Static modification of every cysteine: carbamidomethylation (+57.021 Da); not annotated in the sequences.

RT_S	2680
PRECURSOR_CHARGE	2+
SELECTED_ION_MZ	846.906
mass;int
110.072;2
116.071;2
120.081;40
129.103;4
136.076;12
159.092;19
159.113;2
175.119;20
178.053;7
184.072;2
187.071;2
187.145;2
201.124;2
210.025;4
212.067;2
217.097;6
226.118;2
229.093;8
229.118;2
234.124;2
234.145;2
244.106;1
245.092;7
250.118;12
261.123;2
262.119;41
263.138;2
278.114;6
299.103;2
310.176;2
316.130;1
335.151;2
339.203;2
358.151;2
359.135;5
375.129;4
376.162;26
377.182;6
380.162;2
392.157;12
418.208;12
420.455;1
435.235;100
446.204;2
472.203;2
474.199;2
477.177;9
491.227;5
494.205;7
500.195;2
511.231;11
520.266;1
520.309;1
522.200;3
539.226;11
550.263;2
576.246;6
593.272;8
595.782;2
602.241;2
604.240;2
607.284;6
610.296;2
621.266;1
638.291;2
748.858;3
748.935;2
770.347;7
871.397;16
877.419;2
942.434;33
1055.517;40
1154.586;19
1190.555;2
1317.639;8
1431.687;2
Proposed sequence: FNNYVIATYGDPYR
Match confidence: confident, 99%
Chemical formula: C79H109N19O23 | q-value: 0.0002 | Order not shown by the fragments: F1-N2, P12-Y13
Peak assignments: 120.08: immonium F, 136.08: immonium Y, 175.12: y1, 229.09: int NN, 234.12: a2, 244.11: b2-H2O, 245.09: b2-NH3, 250.12: int NY-CO, 261.12: int PY, 262.12: b2, 263.14: int YV, 278.11: int NY, 358.15: b3-H2O, 359.14: b3-NH3, 376.16: b3, 377.18: int NYV, 392.16: int NNY, 418.21: y3-NH3, 435.24: y3, 491.23: int NNYV, 511.23: a4, 522.20: b4-NH3, 539.23: b4, 550.26: y4, 607.28: y5, 610.30: a5, 621.27: b5-NH3, 638.29: b5, 770.35: y6, 871.40: y7, 942.43: y8, 1055.52: y9, 1154.59: y10, 1317.64: y11, 1431.69: y12

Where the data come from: The sample derives from Macrostomum lignano. Sample conditions: strain: DV1; material: tail tissue; extract: deglycosylated. Peptides were generated by digestion with trypsin. Spectra were acquired by HCD fragmentation; the instrument was Q Exactive.